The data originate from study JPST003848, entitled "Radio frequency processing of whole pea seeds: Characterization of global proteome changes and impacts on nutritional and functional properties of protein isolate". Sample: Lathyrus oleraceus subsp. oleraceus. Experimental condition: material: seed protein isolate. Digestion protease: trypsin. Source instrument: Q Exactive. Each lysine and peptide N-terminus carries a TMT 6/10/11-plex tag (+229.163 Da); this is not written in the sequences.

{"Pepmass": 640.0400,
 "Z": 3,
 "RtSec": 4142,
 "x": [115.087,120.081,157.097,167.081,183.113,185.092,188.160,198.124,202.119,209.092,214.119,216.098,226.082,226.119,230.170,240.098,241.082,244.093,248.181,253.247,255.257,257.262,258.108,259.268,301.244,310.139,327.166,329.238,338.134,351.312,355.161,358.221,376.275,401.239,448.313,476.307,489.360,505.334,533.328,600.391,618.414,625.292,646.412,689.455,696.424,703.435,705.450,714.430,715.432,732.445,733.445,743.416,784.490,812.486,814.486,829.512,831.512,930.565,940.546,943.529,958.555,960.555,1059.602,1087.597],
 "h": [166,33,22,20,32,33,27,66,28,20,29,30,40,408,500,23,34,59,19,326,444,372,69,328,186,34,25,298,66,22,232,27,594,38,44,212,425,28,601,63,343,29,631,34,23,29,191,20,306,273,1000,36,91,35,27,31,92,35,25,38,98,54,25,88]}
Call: VFGLSPQEVNELK [99%]
Molecular formula: C82[13C]8H146N18[15N]2O25
Bond coverage: 10 of 12
Termini: one end was not made by the enzyme
Order not fixed by the main ion series: P6-Q7, N10-E11
Fragment matches: 120.081 [imm. F], 157.097 [internal SP-CO], 167.081 [internal SP-H2O], 185.092 [internal SP], 198.124 [internal PQ-CO], 214.119 [internal VN], 216.098 [internal NE-CO], 226.082 [internal NE-H2O], 226.119 [internal PQ], 230.170 [cleaved tag], 240.098 [internal QE-H2O], 244.093 [internal NE], 258.108 [internal QE], 301.244 [a1], 329.238 [b1], 355.161 [internal PQE], 376.275 [y1], 448.313 [a2], 476.307 [b2], 489.360 [y2], 505.334 [a3], 533.328 [b3], 600.391 [y3-H2O], 618.414 [a4], 646.412 [b4], 705.450 [a5], 714.430 [y4-H2O], 715.432 [b5-H2O], 732.445 [y4], 733.445 [b5], 812.486 [b6-H2O], 814.486 [y5-NH3], 831.512 [y5], 930.565 [a7], 940.546 [b7-H2O], 943.529 [y6-NH3], 958.555 [b7], 960.555 [y6], 1059.602 [a8], 1087.597 [b8]